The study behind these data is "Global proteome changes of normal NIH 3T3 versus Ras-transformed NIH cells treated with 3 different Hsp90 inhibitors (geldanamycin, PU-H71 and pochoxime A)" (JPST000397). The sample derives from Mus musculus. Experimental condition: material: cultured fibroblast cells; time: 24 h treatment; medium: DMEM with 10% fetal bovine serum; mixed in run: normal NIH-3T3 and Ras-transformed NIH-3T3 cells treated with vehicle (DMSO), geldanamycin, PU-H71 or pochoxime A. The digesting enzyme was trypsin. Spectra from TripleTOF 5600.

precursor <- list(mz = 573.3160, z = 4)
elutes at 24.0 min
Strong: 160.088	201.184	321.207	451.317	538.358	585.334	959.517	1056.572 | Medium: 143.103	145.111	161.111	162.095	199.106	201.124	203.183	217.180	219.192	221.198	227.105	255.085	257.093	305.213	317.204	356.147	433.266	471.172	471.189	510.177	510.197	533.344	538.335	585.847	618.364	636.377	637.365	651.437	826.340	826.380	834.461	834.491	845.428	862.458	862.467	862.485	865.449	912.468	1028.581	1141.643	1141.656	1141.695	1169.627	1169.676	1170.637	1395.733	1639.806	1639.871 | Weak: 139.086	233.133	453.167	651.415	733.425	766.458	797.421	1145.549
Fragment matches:
451.317  y1 +K(itraq8)
538.358  y2 +S
651.437  y3 +L
766.458  y4 +D
433.266  b1 +(itraq8)-Q
733.425  b4 +SRG
862.467  b5 +E
959.517  b6 +P
1056.572  b7 +P
1169.676  b8 +L
585.334  b8^2+
1395.733  b10 +PE
1639.806  b12 +ED
845.428  b5-NH3
1028.581  a7
1141.656  a8
356.147  PEE internal
471.172  PEED internal
305.213  whole tag
Candidate sequences:
1. (itraq8)-QSRGEPPLPEEDLSK(itraq8) 99%
Mods: an iTRAQ 8-plex tag on the N-terminus and an iTRAQ 8-plex tag on K15
Molecular formula: C85[13C]14H164N26[15N]2O33
Cleavages seen: 11 of 14
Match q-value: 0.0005
Source protein: Eukaryotic translation initiation factor 3 subunit H (Eif3h, Q91WK2)
Protein positions: 289-303
Species: Mus musculus
Precursor neutral mass: 2289.235 Da
Residues whose order the peaks leave open: S2-G4, P9-E10